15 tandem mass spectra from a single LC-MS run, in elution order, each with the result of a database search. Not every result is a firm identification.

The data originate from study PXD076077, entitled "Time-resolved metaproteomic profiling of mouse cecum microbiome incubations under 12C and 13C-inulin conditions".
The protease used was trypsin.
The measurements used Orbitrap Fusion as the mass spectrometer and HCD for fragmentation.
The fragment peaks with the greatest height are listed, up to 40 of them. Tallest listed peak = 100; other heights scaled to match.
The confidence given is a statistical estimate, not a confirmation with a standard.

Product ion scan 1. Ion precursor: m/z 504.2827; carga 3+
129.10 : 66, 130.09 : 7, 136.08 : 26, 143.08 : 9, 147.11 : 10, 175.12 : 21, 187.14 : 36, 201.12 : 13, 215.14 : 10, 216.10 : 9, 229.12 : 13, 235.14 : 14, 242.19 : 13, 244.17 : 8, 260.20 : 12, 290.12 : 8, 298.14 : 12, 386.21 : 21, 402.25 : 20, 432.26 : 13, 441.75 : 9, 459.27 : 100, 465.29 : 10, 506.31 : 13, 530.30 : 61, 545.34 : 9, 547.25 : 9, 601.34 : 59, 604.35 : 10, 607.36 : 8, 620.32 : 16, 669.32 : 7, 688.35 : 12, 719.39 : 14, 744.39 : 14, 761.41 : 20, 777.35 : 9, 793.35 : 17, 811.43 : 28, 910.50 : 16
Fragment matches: AA internal at 143.08; y1 at 175.12; AGS internal at 216.10; b2 at 242.19; PAE internal at 298.14; y4 at 402.25; y5 at 459.27; y6 at 530.30; y7 at 601.34; b9 at 811.43; b10 at 910.50
Top candidate: LKPAEAGSGVAAGGAVR - highly likely
Precursor mass error: -0.0 ppm; Neutral mass: 1509.826 Da

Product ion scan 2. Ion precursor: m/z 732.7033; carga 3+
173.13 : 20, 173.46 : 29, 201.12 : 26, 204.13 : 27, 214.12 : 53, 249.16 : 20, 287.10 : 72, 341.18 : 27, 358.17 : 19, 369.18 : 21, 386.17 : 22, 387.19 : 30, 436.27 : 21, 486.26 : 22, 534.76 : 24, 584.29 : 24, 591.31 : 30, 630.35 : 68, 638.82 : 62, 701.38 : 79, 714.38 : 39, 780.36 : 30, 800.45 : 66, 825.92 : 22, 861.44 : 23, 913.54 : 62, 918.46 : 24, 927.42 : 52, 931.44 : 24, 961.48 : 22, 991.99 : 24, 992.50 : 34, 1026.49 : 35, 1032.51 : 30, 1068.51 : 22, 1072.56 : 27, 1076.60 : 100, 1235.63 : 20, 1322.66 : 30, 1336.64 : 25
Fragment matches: y2-NH3 at 201.12; b4 at 436.27; b9 2+ at 534.76; b10 2+ at 584.29; y8 at 780.36; y9 at 927.42; y10 at 1026.49; b9 at 1068.51
Top candidate: KGIHPDYQEVVFMDSATGAK selected as M+3 - highly likely
Neutral mass: 2195.088 Da (M+3 peak)

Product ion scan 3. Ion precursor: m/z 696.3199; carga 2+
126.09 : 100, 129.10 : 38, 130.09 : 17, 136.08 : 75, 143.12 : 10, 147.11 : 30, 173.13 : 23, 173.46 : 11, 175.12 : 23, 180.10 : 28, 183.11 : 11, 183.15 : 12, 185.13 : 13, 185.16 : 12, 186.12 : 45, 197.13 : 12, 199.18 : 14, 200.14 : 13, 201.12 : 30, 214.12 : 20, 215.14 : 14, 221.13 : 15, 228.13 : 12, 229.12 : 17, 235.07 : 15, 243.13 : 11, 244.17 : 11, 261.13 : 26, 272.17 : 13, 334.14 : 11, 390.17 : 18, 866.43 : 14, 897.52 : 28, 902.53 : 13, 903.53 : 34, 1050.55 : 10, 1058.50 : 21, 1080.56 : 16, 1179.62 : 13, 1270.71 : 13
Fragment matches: y1-H2O at 129.10; y1-NH3 at 130.09; immonium Y at 136.08; y1 at 147.11; b2 at 235.07; b3 at 334.14; y9 at 1058.50
Top candidate: M[Oxidation]SVYDNMAFGLK - about even
Neutral mass: 1390.625 Da

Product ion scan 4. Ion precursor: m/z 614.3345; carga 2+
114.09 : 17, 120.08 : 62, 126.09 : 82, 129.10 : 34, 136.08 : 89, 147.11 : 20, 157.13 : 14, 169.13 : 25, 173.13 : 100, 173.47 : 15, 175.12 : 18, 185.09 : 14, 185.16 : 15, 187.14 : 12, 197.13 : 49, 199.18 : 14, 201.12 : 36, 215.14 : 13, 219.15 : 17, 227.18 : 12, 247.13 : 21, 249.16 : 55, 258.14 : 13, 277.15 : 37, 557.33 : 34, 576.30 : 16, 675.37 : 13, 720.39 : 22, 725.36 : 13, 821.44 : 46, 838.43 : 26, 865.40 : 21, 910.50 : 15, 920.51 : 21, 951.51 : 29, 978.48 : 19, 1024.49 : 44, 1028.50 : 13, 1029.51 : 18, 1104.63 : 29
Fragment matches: y1-H2O at 129.10; immonium Y at 136.08; y1 at 147.11; a2 at 249.16; b2 at 277.15; y5 at 576.30; y6 at 675.37; y7 at 838.43; y8 at 951.51
Top candidate: YLIYVSLNN[Deamidated]K - more likely than not; else YLIYVSLN[Deamidated]NK - less likely
Same sequence; the site is what is uncertain.
Neutral mass: 1226.654 Da

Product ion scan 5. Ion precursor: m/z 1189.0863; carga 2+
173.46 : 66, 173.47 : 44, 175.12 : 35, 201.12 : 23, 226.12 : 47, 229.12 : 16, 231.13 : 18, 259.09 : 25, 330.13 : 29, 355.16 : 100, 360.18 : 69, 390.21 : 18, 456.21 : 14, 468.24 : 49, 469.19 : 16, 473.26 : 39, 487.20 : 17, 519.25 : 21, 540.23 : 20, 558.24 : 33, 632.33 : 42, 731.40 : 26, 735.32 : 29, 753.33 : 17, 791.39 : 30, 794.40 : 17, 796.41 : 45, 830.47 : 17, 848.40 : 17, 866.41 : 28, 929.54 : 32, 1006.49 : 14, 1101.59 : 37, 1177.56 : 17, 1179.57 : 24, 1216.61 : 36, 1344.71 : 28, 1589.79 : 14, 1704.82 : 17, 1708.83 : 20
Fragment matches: y1 at 175.12; a2 at 201.12; b2 at 229.12; EEA internal at 330.13; y3 at 390.21; b4-H2O at 469.19; b4 at 487.20; y4 at 519.25; b5-H2O at 540.23; b5 at 558.24; y5 at 632.33; y6 at 731.40; y7 at 830.47; y8 at 929.54; y10 at 1101.59; y11 at 1216.61; y12 at 1344.71; y14 at 1589.79; y15 at 1704.82
Top candidate: EVEEAIDNMKDGDVVVLENTR selected as M+2 - highly likely
Neutral mass: 2376.158 Da (M+2 peak)

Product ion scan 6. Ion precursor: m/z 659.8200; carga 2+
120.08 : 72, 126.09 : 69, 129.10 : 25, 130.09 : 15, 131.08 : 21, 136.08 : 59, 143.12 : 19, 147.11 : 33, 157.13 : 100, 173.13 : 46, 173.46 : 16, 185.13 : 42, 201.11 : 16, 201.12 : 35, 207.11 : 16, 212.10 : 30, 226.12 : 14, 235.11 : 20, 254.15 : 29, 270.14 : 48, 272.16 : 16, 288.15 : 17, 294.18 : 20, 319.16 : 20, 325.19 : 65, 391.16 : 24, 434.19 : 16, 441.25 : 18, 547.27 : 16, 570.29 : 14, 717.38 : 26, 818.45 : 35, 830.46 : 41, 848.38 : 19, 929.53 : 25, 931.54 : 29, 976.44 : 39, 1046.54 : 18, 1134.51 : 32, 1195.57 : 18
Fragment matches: immonium F at 120.08; y1-H2O at 129.10; y1-NH3 at 130.09; immonium Y at 136.08; y1 at 147.11; a2 at 157.13; LS-CO internal at 173.13; b2 at 185.13; LS internal at 201.12; AY-CO internal at 207.11; AY internal at 235.11; b3-H2O at 254.15; b3 at 272.16; y2 at 294.18; b4-H2O at 325.19; y3 at 441.25; y4 at 570.29; y6 at 848.38; y8 at 976.44; y10 at 1134.51
Top candidate: ALSAGAYDEFFK - almost certain
Precursor mass error: +1.0 ppm; Neutral mass: 1317.625 Da

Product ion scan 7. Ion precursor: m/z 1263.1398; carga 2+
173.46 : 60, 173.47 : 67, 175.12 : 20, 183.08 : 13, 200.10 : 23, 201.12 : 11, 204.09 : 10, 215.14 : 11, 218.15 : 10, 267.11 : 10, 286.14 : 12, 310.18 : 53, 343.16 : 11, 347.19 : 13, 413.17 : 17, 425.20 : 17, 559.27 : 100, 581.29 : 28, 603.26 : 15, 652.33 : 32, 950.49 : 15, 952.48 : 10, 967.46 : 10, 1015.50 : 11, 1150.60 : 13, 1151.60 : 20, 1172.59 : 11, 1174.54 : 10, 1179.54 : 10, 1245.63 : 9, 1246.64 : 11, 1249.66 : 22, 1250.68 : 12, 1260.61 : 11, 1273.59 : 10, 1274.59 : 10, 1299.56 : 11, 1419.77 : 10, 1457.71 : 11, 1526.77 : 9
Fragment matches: b3 at 286.14; y2 at 310.18; AGVD internal at 343.16; y3 at 425.20; y5 at 581.29; b6 at 603.26; y6 at 652.33; y9 at 950.49; y11 at 1150.60; y11 iso1 at 1151.60; b11 at 1174.54; y12 at 1249.66; b12 at 1273.59; b12 iso1 at 1274.59; y14 at 1419.77
Top candidate: SPTTTDQDKEAVVSLANIAGVDYK selected as M+3 - highly likely
Neutral mass: 2524.265 Da (M+3 peak)

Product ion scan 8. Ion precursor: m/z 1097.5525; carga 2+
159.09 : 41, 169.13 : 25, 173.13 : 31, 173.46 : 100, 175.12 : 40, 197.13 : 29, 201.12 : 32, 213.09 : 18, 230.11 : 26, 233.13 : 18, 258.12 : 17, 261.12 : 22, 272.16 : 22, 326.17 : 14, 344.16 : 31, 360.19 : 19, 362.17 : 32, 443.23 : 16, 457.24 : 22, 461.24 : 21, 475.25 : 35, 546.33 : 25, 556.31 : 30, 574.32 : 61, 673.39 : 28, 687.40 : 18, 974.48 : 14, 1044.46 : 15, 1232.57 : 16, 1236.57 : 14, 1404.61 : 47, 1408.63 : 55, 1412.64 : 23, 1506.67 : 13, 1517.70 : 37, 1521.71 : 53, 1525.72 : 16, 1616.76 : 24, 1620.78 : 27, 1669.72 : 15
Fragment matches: a2 at 169.13; y1 at 175.12; b2 at 197.13; PYT-H2O internal at 344.16; b3 at 360.19; PYT internal at 362.17; b4-H2O at 443.23; b4 at 461.24; PYTL internal at 475.25; a5 at 546.33; b5-H2O at 556.31; b5 at 574.32; b6 at 673.39; PYTLVL internal at 687.40
Top candidate: VPYTLVLGDDEM[Oxidation]NANGVNVR selected as M+2 - more likely than not; else VPYTLVLGDDEM[Oxidation]NAN[Deamidated]GVNVR selected as M+1 - less likely
Deamidation and a 13C precursor both add about 1 Da.
Neutral mass: 2193.090 Da (M+2 peak)

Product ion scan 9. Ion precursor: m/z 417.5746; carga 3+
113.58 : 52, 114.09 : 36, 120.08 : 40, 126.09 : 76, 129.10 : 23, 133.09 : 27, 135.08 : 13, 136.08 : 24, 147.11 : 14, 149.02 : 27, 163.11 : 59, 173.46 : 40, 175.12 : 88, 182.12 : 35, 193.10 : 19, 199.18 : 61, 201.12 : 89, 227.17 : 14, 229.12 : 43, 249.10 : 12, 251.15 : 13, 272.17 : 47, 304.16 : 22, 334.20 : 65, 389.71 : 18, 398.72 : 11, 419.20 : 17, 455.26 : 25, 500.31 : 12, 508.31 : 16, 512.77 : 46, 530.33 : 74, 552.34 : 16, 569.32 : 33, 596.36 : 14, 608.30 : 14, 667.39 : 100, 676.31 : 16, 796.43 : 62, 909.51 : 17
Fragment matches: no ion series assigned
Top candidate: unassigned
Neutral mass: 1249.702 Da

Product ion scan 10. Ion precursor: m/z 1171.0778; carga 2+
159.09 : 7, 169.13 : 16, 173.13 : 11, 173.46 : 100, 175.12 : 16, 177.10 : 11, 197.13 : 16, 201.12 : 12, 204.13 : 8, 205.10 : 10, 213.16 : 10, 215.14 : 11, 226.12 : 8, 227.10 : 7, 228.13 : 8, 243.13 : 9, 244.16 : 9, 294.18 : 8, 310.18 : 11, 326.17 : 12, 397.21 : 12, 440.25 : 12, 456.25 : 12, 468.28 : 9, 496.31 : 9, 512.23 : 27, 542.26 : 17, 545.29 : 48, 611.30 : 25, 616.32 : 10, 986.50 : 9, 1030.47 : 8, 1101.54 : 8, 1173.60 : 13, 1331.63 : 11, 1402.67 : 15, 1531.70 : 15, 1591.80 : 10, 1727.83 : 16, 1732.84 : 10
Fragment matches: a2 at 169.13; b2 at 197.13; AGV internal at 228.13; y2 at 310.18; b3 at 326.17; PEGL internal at 397.21; PEGLD internal at 512.23; y4 at 542.26; b6 at 611.30; y9 at 1030.47; y12 at 1331.63; y13 at 1402.67; y14 at 1531.70; y16 at 1727.83
Top candidate: VPEGLDPVEATSLTC[Carbamidomethyl]AGVTMYK selected as M+3 - highly likely
Neutral mass: 2340.141 Da (M+3 peak)

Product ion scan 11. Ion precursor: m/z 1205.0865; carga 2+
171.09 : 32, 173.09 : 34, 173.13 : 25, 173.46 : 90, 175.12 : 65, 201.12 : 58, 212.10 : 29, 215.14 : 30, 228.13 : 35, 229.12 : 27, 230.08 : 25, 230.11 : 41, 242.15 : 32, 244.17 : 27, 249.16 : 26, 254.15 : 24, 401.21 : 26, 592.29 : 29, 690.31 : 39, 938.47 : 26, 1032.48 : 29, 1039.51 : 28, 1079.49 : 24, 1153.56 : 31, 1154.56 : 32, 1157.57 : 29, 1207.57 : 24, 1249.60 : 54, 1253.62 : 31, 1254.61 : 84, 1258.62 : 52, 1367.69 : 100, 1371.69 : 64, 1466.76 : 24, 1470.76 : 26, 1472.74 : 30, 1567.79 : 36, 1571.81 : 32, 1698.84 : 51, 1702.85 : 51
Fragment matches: y1 at 175.12; b7-H2O at 690.31; y8 at 938.47; y9 at 1039.51; y10 at 1153.56; y10 iso1 at 1154.56; y11 at 1254.61; y12 at 1367.69; y13 at 1466.76; y15 at 1698.84
Top candidate: AGYDTTVMTVITNTTSYANVQR selected as M+3 - highly likely
Neutral mass: 2408.158 Da (M+3 peak)

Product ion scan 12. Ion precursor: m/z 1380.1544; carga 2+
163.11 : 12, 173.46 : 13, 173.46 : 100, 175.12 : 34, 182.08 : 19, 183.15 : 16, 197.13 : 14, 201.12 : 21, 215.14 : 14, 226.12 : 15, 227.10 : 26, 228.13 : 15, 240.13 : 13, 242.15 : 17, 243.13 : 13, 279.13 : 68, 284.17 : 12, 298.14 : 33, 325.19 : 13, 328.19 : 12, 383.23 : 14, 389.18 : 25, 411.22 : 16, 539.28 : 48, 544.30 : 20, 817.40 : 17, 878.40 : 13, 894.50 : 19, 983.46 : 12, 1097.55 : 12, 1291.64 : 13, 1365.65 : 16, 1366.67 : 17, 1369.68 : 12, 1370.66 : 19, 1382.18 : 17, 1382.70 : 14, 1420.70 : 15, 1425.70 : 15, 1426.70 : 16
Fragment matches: y2 at 284.17; b8-H2O at 878.40; y8 at 894.50; b9 at 983.46; parent-NH3 2+ at 1370.66
Top candidate: EFFGSSQLSQFM[Oxidation]DQTNPLGELTHK selected as M+2 - about even; else PSVPWQRQM[Oxidation]DQPGDRYQTTGTHR selected as M+2 - less likely
The fragments do not clearly separate these candidates.
Neutral mass: 2758.294 Da (M+2 peak)

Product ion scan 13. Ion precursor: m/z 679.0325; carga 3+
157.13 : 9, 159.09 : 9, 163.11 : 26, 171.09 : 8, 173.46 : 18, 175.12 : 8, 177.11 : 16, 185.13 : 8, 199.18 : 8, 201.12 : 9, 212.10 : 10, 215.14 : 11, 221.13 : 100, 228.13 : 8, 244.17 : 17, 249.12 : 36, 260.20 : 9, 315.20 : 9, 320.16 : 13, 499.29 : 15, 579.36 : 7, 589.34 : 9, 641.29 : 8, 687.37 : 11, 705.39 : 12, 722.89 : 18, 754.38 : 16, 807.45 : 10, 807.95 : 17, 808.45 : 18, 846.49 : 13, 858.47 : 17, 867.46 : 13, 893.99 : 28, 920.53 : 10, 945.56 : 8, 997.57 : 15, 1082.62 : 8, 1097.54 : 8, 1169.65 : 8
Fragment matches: no ion series assigned
Top candidate: unknown
Neutral mass: 2034.076 Da

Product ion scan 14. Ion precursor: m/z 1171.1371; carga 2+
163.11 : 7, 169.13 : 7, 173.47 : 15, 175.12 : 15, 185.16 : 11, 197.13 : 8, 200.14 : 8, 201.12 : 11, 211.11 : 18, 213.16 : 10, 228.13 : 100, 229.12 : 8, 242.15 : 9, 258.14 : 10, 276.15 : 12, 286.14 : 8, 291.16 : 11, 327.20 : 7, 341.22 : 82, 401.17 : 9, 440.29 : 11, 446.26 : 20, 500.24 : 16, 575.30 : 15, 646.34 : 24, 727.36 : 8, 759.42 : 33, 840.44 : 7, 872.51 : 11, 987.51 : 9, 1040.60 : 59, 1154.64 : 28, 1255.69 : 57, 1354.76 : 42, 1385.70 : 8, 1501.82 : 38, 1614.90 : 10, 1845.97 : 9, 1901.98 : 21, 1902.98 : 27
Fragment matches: a2 at 200.14; b2-NH3 at 211.11; b2 at 228.13; b3 at 341.22; GDDL internal at 401.17; b4 at 440.29; b7 at 727.36; b8 at 840.44; b9 at 987.51; b13-NH3 at 1385.70
Top candidate: VQIVGDDLFVTNTSYLEKGIK selected as M+2 - more likely than not
Neutral mass: 2340.260 Da (M+2 peak)

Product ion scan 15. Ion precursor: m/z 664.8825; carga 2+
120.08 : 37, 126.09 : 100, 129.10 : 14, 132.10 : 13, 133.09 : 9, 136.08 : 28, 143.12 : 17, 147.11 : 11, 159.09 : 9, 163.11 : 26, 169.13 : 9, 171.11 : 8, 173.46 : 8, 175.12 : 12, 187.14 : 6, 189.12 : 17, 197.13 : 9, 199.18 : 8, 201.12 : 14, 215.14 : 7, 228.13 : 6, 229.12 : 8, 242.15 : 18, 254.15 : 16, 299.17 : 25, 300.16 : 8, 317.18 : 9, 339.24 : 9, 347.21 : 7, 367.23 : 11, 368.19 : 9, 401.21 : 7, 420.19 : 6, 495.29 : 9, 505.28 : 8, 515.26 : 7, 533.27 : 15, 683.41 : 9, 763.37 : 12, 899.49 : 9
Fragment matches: immonium F at 120.08; y1 at 132.10; a2 at 143.12; b2 at 171.11; y2 at 189.12; b3 at 228.13; AIG internal at 242.15; GPV internal at 254.15; y3-H2O at 299.17; y3-NH3 at 300.16; y3 at 317.18; IGPV internal at 367.23; PVLQG internal at 495.29; a6 at 505.28; b6-H2O at 515.26; b6 at 533.27; y7 at 683.41; b10 at 899.49
Top candidate: LGGFSAIGPVLQGL - almost certain
Precursor mass error: +0.3 ppm; Neutral mass: 1327.750 Da